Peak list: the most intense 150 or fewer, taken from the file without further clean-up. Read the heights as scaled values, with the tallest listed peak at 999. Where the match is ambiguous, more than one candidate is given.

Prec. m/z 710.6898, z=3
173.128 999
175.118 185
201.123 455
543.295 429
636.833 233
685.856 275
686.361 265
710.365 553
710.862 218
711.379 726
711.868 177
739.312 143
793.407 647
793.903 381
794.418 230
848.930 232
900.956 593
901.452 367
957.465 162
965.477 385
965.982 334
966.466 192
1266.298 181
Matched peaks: 175.118 [y1], 543.295 [y9++], 685.856 [y12++], 793.407 [y14++], 900.956 [y16++], 965.477 [y17++], 201.123 [b2], 848.930 [y15-NH3++], 173.128 [a2], 686.361 [y12++ isotope], 793.903 [y14++ isotope], 901.452 [y16++ isotope], 965.982 [y17++ isotope]
Leading candidate: SLESQSQVADQQEANALRR
Conf.: probable
Modified residues: none
Formula: C85H144N30O34
Precursor error: +0.7 ppm
From protein: Protein mono-ADP-ribosyltransferase PARP10 (Parp10, Q8CIE4)
Organism: Mus musculus
Precursor neutral mass: 2129.048 Da
Residues whose order the peaks leave open: S1-L2, S4-Q5, S6-Q7, V8-D10, Q11-R18

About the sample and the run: The sample originates from Mus musculus. Enzymatic digestion was performed using trypsin. Mass spectrometer: Orbitrap Exploris 480. Fragmentation method: HCD.